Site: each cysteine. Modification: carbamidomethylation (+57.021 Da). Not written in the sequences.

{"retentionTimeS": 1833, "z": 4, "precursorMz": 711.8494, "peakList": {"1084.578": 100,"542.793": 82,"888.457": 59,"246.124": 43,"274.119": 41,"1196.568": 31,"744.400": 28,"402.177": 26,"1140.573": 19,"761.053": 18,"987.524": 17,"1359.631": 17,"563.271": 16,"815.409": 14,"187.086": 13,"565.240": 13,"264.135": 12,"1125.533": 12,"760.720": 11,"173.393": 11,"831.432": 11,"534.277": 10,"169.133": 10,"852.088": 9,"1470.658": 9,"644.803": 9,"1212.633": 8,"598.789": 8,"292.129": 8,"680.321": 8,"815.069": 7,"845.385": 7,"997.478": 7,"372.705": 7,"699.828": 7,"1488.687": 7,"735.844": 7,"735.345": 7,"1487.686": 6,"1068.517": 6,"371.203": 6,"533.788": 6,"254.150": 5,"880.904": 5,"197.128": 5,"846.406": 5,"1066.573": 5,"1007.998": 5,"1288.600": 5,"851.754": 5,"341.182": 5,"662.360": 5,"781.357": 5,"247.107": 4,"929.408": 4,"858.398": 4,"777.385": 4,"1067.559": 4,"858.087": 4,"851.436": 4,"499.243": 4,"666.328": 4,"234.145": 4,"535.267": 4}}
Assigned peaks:
y2	234.145
y3	371.203
y6	744.400
y6^2	372.705
y7	831.432
y8	888.457
y9	987.524
y10	1084.578
y10^2	542.793
y12	1212.633
y23^2	1140.573
y23^3	760.720
y24^3	815.069
b2	274.119
b3	402.177
b4	565.240
b13^2	699.828
b14^2	781.357
b16^2	845.385
b17^2	880.904
y10-H2O	1066.573
y10-NH3	1067.559
y10-H2O^2	533.788
a2	246.124
internal PV-CO	169.133
internal PV	197.128
internal PVG	254.150
internal QY-CO	264.135
internal QY	292.129
internal PVGS	341.182
y23^3 isotope	761.053
y24^3 isotope	815.409
Interpretation: SWQYPAVGHTVN(+0.98)GYAGAPVGSPIYHSK, probability 80%

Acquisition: The sample under study is from Ferrimicrobium acidiphilum DSM 19497. The protease used was trypsin. The mass spectrometer used was Orbitrap Fusion, with HCD as the fragmentation method.